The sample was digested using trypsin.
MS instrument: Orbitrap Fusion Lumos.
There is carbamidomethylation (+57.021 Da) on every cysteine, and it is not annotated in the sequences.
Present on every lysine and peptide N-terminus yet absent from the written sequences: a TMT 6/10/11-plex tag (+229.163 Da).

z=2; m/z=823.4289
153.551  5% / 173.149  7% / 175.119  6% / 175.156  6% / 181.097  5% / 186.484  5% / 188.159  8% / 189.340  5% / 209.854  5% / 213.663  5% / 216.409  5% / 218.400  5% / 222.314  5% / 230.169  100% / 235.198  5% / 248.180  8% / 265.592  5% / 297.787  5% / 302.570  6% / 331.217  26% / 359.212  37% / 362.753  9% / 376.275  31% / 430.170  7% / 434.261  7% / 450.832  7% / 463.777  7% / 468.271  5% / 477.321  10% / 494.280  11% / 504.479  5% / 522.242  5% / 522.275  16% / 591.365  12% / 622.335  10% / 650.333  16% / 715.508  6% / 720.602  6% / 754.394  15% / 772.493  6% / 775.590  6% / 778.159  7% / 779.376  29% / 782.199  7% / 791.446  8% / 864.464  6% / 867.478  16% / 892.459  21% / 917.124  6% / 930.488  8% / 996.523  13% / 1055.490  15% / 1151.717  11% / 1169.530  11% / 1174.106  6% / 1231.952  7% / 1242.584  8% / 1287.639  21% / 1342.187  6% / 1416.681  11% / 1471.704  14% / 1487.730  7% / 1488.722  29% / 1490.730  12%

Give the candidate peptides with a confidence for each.
EYQELM(diox)NTK (90%)

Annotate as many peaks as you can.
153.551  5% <?> / 173.149  7% <?> / 175.119  6% <?> / 175.156  6% <?> / 181.097  5% <?> / 186.484  5% <?> / 188.159  8% <?> / 189.340  5% <?> / 209.854  5% <?> / 213.663  5% <?> / 216.409  5% <?> / 218.400  5% <?> / 222.314  5% <?> / 230.169  100% <tag ion> / 235.198  5% <?> / 248.180  8% <?> / 265.592  5% <?> / 297.787  5% <?> / 302.570  6% <?> / 331.217  26% <a1+> / 359.212  37% <b1+> / 362.753  9% <?> / 376.275  31% <y1+> / 430.170  7% <?> / 434.261  7% <?> / 450.832  7% <?> / 463.777  7% <?> / 468.271  5% <?> / 477.321  10% <y2+> / 494.280  11% <a2+> / 504.479  5% <?> / 522.242  5% <?> / 522.275  16% <b2+> / 591.365  12% <y3+> / 622.335  10% <a3+> / 650.333  16% <b3+> / 715.508  6% <?> / 720.602  6% <?> / 754.394  15% <y4+> / 772.493  6% <?> / 775.590  6% <?> / 778.159  7% <?> / 779.376  29% <b4+> / 782.199  7% <?> / 791.446  8% <?> / 864.464  6% <a5+> / 867.478  16% <y5+> / 892.459  21% <b5+> / 917.124  6% <?> / 930.488  8% <?> / 996.523  13% <y6+> / 1055.490  15% <b6+> / 1151.717  11% <?> / 1169.530  11% <b7+> / 1174.106  6% <?> / 1231.952  7% <?> / 1242.584  8% <?> / 1287.639  21% <y8+> / 1342.187  6% <?> / 1416.681  11% <?> / 1471.704  14% <?> / 1487.730  7% <?> / 1488.722  29% <?> / 1490.730  12% <?>

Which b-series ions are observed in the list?
b1, b2, b3, b4, b5, b6 and b7.

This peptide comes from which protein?
Keratin, type II cytoskeletal 5 (Krt5, Q922U2), residues 446 to 454; number of other genes with the same peptide: 1.

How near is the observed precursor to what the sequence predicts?
Against the calculated m/z of 823.4290, the error is -0.1 ppm.